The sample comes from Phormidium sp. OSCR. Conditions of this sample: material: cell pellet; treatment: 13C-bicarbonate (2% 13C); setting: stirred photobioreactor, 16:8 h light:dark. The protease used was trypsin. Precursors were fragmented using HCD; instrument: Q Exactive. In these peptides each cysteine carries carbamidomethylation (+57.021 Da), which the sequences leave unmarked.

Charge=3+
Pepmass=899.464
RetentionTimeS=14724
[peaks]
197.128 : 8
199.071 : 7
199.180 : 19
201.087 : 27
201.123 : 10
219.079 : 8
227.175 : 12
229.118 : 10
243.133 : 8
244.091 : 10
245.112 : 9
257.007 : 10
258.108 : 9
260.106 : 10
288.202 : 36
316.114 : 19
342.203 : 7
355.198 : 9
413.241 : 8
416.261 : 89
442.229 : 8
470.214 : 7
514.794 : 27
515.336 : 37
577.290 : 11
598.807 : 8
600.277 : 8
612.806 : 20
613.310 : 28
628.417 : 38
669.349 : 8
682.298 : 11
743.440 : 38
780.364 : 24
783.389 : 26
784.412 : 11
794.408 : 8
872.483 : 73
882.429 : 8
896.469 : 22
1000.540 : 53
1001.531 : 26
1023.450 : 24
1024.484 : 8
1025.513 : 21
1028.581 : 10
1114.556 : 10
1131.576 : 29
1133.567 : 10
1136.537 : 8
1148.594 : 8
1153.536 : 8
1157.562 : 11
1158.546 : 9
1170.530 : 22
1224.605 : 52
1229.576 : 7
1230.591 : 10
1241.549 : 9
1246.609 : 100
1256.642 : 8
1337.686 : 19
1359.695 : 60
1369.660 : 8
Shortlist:
  AEDPEKILEQAIIDMQEDLVQLR, 0.99
PTMs: none | Theoretical neutral mass: 2695.3738 Da | Matched intensity: 74% | Cleavages seen: 17 of 22 | Measured neutral mass: 2695.370 Da | Order taken from the database: A1-E2, P4-I7, L22-R23
Peak labels:
199.180: int IL-CO
201.087: b2
201.123: int ID-CO
227.175: int IL
229.118: int ID
243.133: int LE
258.108: int EQ
260.106: int MQ
288.202: y2
316.114: b3
342.203: int IID
355.198: int PEK
413.241: int AIID
416.261: y3
442.229: int LEQA
515.336: y4
577.290: b10^2
612.806: b11^2
613.310: b11^2 13C
628.417: y5
669.349: b12^2
743.440: y6
783.389: b7
872.483: y7
896.469: b8
1000.540: y8
1025.513: b9
1114.556: y9-NH3
1131.576: y9
1136.537: b10-NH3
1224.605: b11
1229.576: y10-NH3
1246.609: y10
1337.686: b12
1359.695: y11